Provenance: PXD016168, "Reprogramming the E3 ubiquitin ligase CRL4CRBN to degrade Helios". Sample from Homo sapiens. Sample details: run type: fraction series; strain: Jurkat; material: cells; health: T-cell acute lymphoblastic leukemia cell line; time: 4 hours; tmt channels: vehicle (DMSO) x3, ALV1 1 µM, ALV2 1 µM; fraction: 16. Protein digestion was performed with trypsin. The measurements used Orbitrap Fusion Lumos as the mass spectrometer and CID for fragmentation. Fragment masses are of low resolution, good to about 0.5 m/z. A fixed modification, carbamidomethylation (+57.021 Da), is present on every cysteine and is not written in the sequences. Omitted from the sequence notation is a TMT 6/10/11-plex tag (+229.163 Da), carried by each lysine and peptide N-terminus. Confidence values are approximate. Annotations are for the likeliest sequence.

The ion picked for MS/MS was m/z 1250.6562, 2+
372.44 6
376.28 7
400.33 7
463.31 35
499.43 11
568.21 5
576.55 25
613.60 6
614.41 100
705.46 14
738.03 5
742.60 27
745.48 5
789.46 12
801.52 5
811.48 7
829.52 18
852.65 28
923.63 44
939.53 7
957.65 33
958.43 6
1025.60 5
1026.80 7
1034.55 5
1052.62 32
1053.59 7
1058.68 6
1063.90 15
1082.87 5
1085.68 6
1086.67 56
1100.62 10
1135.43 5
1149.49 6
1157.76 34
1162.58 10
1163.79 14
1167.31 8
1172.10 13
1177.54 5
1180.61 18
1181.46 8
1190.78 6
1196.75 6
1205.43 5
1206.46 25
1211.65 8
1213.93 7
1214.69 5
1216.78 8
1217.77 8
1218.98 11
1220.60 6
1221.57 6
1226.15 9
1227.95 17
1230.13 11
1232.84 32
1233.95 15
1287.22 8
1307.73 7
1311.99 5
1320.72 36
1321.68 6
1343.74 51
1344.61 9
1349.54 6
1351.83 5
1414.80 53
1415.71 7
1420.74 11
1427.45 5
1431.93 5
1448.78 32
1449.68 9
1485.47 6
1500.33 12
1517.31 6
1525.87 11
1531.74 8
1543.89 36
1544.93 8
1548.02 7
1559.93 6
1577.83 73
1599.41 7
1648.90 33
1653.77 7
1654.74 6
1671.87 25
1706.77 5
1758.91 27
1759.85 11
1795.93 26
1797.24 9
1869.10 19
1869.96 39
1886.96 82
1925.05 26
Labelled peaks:
372.44  a2
376.28  y1
400.33  b2
463.31  y2
499.43  b3
576.55  y3
614.41  b4
705.46  y4
742.60  b5
801.52  a6
811.48  b6-H2O
829.52  b6
852.65  y5
923.63  y6
939.53  b7-H2O
957.65  b7
1034.55  y7-H2O
1052.62  y7
1053.59  y7 M+1
1058.68  a8
1086.67  b8
1157.76  b9
1180.61  y8
1181.46  y8 M+1
1320.72  b10
1321.68  b10 M+1
1343.74  y9
1344.61  y9 M+1
1414.80  y10
1415.71  y10 M+1
1448.78  b11
1449.68  b11 M+1
1525.87  y11-H2O
1543.89  y11
1544.93  y11 M+1
1559.93  b12-H2O
1577.83  b12
1648.90  b13
1671.87  y12
1758.91  y13
1759.85  y13 M+1
1795.93  b14
1869.96  y14-NH3
1886.96  y14
1925.05  b15
Plausible peptides:
- GIVDQSQQ(deam)AYQEAFEISK: 0.95
PTMs: deamidation on Q8
Formula: C105[13C]8H176N24[15N]2O37
Explained intensity: 71%
Organism: Homo sapiens